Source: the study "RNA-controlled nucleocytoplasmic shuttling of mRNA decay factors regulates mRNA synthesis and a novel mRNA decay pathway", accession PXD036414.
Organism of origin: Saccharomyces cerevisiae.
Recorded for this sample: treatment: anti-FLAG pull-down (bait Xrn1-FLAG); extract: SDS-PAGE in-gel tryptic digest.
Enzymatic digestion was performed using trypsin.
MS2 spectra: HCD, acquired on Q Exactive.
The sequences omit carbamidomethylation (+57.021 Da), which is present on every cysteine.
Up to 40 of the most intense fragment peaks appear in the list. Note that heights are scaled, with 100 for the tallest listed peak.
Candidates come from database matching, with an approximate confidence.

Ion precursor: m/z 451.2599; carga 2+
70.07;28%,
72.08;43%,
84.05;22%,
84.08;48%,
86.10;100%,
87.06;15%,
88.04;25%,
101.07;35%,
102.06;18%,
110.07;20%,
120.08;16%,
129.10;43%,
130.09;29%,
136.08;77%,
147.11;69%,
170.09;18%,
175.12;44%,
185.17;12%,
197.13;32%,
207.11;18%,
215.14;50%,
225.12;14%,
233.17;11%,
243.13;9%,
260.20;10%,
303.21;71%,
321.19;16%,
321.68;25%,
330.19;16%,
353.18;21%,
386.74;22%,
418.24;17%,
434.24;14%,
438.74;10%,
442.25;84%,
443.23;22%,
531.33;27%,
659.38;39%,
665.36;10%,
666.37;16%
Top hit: ELQLDKR
Certainty: firm, 99%
Modified residues: none; Molecular formula: C38H68N12O13; Monoisotopic mass: 900.5029 Da; Precursor error: +2.6 ppm; Matched intensity: 58%; Protein match: Nucleolar complex protein 14 (NOP14, Q99207); Position in protein: 276-282; Species: Saccharomyces cerevisiae; Neutral mass: 900.505 Da; Order not fixed by the main ion series: none
Assigned peaks:
70.07;28% "?",
72.08;43% "?",
84.05;22% "immonium E-H2O",
84.08;48% "immonium K-NH3",
86.10;100% "immonium L/I",
87.06;15% "?",
88.04;25% "immonium D",
101.07;35% "immonium Q",
102.06;18% "a1",
110.07;20% "?",
120.08;16% "?",
129.10;43% "?",
130.09;29% "?",
136.08;77% "?",
147.11;69% "?",
170.09;18% "?",
175.12;44% "y1",
185.17;12% "?",
197.13;32% "?",
207.11;18% "?",
215.14;50% "a2",
225.12;14% "b2-H2O",
233.17;11% "?",
243.13;9% "b2",
260.20;10% "?",
303.21;71% "y2",
321.19;16% "y5-H2O²⁺",
321.68;25% "y5-NH3²⁺",
330.19;16% "y5²⁺",
353.18;21% "b3-H2O",
386.74;22% "y6²⁺",
418.24;17% "y3",
434.24;14% "?",
438.74;10% "?",
442.25;84% "precursor-H2O²⁺",
443.23;22% "?",
531.33;27% "y4",
659.38;39% "y5",
665.36;10% "?",
666.37;16% "?"